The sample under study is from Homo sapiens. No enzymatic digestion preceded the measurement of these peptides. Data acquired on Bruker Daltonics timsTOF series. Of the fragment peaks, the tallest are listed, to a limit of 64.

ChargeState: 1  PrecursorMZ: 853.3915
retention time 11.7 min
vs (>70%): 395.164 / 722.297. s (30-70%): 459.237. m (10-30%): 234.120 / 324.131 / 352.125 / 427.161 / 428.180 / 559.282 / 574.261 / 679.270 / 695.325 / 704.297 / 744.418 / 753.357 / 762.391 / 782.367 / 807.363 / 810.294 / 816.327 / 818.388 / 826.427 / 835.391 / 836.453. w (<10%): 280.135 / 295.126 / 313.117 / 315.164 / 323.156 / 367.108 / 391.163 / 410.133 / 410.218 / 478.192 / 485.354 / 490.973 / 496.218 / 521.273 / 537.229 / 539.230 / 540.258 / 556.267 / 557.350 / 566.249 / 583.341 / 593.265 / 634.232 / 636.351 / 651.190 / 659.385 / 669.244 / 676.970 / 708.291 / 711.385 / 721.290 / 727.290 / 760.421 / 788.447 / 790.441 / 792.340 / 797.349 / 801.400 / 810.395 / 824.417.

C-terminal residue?
Leucine or isoleucine, L/I.

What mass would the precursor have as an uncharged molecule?
Neutral mass = 1 × (m/z − 1.00728) = 852.384 Da.

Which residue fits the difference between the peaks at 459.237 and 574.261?
Taking the difference yields 115.024, in agreement with aspartate (D), residue mass 115.027.

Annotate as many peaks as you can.
395.164 b4, 722.297 b7, 459.237 y4, 574.261 y5, 835.391 parent-H2O, 704.297 b7-H2O, 593.265 b6, 280.135 b3

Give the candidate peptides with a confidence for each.
AHADPTEL
Confidence: secure
Other candidates: n/a

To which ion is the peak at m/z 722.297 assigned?
m/z 722.297 is identified as b7, representing the first 7 residues (AHADPTE), charge 1+.